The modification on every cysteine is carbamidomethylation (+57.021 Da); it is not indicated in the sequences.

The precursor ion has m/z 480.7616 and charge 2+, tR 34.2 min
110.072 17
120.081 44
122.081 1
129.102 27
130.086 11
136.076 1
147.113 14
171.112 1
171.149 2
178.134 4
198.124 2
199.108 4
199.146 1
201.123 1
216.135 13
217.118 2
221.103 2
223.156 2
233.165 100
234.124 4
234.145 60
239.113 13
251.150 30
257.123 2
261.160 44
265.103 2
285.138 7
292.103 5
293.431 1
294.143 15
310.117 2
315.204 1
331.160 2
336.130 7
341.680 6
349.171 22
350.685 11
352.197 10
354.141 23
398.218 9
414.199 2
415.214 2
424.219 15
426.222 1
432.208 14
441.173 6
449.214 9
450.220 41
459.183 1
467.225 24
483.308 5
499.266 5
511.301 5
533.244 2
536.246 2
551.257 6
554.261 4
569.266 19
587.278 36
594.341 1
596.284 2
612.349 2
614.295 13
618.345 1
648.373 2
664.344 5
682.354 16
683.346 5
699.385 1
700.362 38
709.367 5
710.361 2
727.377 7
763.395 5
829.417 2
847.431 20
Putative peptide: IFLHTN(deam)SK (99%)
Modified residues: deamidation on N6; Elemental formula: C44H69N11O13; Monoisotopic mass: 959.5076 Da; Mass error: +1.1 ppm; Cleavages seen: 7 of 7; From protein: Sorting nexin-11 (SNX11, Q9Y5W9); Location: 40-47; Neutral mass: 959.509 Da; Stretches of unproven order: none
Peak identities: a2 = 233.165 | y2 = 234.145 | immonium F = 120.081 | b2 = 261.160 | y4 = 450.220 | y6 = 700.362 | y5 = 587.278 | internal LH = 251.150 | y1-H2O = 129.102 | internal LHTN(deam) = 467.225 | internal HTN(deam) = 354.141 | y3 = 349.171 | y7 = 847.431 | y5-H2O = 569.266 | immonium H = 110.072 | y6-H2O = 682.354 | y7++ = 424.219 | y5++ = 294.143 | y1 = 147.113 | y4-H2O = 432.208 | y2-H2O = 216.135 | internal HT = 239.113 | y6++ = 350.685 | y1-NH3 = 130.086 | internal LHT = 352.197 | internal FLH = 398.218 | b6 = 727.377 | internal HTN(deam)-H2O = 336.130 | y5-H2O++ = 285.138 | y6-H2O++ = 341.680 | internal HTN(deam)S = 441.173 | b4 = 511.301 | b6-H2O = 709.367 | a4 = 483.308 | internal FLHT = 499.266 | internal LH-CO = 223.156 | y7-H2O = 829.417 | y7-H2O++ = 415.214 | y3-H2O = 331.160 | b5 = 612.349 | internal HT-H2O = 221.103 | y2-NH3 = 217.118 | a6 = 699.385 | b5-H2O = 594.341

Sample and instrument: Sample source (organism): Homo sapiens. Digestion protease: trypsin. Method used for fragmentation: HCD.